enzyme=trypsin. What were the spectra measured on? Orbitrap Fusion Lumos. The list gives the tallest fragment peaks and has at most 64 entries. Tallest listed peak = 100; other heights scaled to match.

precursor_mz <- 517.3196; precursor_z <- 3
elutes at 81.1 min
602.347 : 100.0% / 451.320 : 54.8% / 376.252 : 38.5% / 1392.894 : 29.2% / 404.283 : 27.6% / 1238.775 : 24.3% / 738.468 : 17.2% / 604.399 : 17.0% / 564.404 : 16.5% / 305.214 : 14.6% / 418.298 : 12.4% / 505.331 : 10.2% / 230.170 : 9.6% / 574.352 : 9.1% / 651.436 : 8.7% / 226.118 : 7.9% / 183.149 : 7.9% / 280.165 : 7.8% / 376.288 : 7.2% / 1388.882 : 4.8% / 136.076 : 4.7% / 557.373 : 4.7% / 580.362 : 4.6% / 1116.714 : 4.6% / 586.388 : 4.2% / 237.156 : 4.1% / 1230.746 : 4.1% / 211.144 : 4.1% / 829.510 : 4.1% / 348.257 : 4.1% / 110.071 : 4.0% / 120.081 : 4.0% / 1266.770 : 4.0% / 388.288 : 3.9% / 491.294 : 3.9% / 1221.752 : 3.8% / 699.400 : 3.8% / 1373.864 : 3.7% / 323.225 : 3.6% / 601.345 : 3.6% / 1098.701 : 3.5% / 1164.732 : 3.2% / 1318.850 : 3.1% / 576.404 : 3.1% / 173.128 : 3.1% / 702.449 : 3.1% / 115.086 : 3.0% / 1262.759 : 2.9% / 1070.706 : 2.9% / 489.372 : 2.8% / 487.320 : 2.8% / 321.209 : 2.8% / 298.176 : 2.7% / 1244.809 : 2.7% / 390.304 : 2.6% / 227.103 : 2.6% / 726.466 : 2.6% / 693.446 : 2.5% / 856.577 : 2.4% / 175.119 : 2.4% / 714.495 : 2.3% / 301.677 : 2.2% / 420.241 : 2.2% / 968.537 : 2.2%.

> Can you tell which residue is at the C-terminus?
Lysine, written K.

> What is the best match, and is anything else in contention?
(+304.21)-APEPLSSLK(+304.21), probability 99%

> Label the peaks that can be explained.
int. PL-CO: 183.15
int. PL: 211.14
int. PE: 227.10
int. PLS-H2O: 280.17
int. PLS: 298.18
tag ion: 305.21
a1: 348.26
b1: 376.25
y1: 451.32
y2: 564.40
a3: 574.35
b3: 602.35
y3: 651.44
b4: 699.40
y4: 738.47
b7-H2O: 968.54

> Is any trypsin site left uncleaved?
No missed cleavages.

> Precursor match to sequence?
Taking 517.3197 as the calculated m/z, the error equals -0.2 ppm.